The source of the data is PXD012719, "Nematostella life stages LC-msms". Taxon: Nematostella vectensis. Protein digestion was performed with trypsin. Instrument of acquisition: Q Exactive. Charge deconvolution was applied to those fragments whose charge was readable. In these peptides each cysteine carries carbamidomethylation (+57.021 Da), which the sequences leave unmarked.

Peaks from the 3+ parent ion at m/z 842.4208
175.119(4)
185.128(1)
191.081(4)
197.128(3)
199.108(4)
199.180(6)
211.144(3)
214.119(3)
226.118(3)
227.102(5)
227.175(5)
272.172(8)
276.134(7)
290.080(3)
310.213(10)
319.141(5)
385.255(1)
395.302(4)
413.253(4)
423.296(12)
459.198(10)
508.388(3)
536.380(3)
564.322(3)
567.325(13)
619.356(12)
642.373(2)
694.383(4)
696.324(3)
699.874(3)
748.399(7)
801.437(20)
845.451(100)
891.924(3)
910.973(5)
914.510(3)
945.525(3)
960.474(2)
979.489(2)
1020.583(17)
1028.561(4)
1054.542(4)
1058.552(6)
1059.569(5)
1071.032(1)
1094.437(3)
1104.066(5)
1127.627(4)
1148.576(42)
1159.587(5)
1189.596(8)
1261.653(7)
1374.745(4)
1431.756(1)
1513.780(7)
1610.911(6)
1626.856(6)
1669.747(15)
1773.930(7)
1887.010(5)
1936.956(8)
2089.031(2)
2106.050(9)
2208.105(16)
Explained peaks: y1 +R (175.119) | y2 +P (272.172) | y3 +L (385.255) | y5 +SF (619.356) | y6 +E (748.399) | y7 +P (845.451) | y10 +MNV (1189.596) | y12 +NK (1431.756) | y15²⁺ +LEF (910.973) | y18 +GLD (2106.050) | y19²⁺ +T (1104.066) | b1 +(carb)-F (191.081) | b2 +Q (319.141) | y18-NH3 (2089.031) | y20-NH3²⁺ (1159.587) | b4-H2O (459.198)
Candidate: (carb)-FQTGLDLEFNKMNVPESFLPR (0.90)
PTMs: carbamylation on the N-terminus | Intensity explained: 38% | Backbone bonds with an ion: 12 of 20 | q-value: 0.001 | Source protein: Vitellogenin (NEMVEDRAFT_v1g205229, A7S177) | Protein positions: 724-744 | Protein's organism: Nematostella vectensis | Residues the ladder does not order: G4-D6, L7-F9, N10-K11, M12-V14, S17-F18